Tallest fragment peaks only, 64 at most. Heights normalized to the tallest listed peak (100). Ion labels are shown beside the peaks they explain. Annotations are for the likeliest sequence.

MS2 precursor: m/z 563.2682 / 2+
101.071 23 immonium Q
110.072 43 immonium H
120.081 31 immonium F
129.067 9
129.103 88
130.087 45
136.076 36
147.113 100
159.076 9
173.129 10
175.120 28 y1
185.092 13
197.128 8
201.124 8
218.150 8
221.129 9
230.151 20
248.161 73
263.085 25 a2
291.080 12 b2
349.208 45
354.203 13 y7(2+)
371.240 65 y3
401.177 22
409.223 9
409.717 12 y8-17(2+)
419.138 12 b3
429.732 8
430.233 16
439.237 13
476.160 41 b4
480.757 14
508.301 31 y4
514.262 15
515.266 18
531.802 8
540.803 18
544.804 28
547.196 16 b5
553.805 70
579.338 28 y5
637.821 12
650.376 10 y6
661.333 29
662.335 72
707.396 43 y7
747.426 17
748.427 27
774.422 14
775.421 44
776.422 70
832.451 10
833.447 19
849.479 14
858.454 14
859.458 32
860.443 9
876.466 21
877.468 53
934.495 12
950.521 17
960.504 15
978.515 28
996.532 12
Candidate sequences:
1. C[Pyro-carbamidomethyl]FQGAAHPVR - 0.75
Neutral mass: 1124.522 Da

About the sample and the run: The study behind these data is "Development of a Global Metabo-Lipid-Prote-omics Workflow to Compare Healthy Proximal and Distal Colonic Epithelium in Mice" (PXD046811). Origin (species): Mus musculus. Conditions of this sample: genotype: wild type; health: healthy. enzyme=trypsin. Mass spectrometer Q Exactive HF-X, fragmentation HCD.